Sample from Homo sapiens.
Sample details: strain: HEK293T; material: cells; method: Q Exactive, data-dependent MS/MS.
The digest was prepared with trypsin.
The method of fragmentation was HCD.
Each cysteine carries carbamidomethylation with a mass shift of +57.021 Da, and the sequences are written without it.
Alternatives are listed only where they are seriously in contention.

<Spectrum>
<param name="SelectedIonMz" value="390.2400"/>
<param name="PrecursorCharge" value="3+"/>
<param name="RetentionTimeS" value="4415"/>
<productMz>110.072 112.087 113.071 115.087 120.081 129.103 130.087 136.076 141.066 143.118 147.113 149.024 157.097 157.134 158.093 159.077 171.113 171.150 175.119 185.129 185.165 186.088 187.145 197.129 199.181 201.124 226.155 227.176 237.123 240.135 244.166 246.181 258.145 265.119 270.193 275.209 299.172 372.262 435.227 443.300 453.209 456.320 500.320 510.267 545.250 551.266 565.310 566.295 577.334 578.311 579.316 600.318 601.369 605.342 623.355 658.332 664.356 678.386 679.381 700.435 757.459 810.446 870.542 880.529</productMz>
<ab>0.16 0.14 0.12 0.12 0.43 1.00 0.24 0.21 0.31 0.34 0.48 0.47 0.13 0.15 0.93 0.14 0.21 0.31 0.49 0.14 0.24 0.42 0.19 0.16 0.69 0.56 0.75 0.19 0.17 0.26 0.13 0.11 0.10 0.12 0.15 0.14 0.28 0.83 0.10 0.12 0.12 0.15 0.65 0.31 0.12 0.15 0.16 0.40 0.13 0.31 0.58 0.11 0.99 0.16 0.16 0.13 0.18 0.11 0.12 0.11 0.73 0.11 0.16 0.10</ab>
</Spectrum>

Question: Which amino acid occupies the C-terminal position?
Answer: It is lysine (K).

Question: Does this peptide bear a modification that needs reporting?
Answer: No, nothing to report.

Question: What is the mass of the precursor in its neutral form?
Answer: Multiplying (m/z − 1.00728) by 3 gives a neutral mass of 1167.698 Da.

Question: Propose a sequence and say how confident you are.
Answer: NALLGVTGAPKK (confident)

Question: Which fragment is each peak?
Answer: y1 +K at 147.113, y2 +K at 275.209, y3 +P at 372.262, y4 +A at 443.300, y5 +G at 500.320, y6 +T at 601.369, y7 +V at 700.435, y8 +G at 757.459, y9 +L at 870.542, b2 +NA at 186.088, b3 +L at 299.172, y1-H2O at 129.103, y1-NH3 at 130.087, a2 at 158.093, GVT-H2O internal at 240.135, GVT internal at 258.145